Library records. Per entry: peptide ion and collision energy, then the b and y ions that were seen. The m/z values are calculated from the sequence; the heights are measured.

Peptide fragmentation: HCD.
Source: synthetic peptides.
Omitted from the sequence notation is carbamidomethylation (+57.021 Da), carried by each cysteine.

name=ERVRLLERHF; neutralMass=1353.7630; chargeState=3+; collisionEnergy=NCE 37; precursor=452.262
166.086 ; intensité 100 "y1"
303.145 ; intensité 36 "y2"
588.289 ; intensité 35 "y4"
701.373 ; intensité 27 "y5"
526.820 ; intensité 25 "b8 2+"
448.769 ; intensité 25 "b7 2+"
271.164 ; intensité 22 "b4 2+"
286.151 ; intensité 21 "b2"
535.317 ; intensité 18 "y8 2+"
384.248 ; intensité 16 "b6 2+"
896.531 ; intensité 15 "b7"
814.457 ; intensité 13 "y6"
459.246 ; intensité 13 "y3"
485.783 ; intensité 10 "y7 2+"

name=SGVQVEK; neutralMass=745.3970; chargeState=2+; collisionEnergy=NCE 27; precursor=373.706
503.282 ; intensité 100 "y4"
659.372 ; intensité 89 "y6"
602.351 ; intensité 69 "y5"
375.224 ; intensité 62 "y3"
147.113 ; intensité 51 "y1"
145.061 ; intensité 41 "b2"
276.155 ; intensité 38 "y2"
244.129 ; intensité 20 "b3"
301.679 ; intensité 20 "y5 2+"
372.188 ; intensité 11 "b4"
252.145 ; intensité 3 "y4 2+"
471.256 ; intensité 2 "b5"

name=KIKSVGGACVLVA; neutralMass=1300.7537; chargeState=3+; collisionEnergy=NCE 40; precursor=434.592
189.123 ; intensité 100 "y2"
741.462 ; intensité 74 "b8"
901.492 ; intensité 60 "b9"
371.235 ; intensité 41 "b8 2+"
451.250 ; intensité 31 "b9 2+"
242.186 ; intensité 24 "b2"
556.382 ; intensité 23 "b5"
1000.561 ; intensité 18 "b10"
370.281 ; intensité 18 "b3"
670.425 ; intensité 17 "b7"
457.313 ; intensité 9 "b4"
335.716 ; intensité 7 "b7 2+"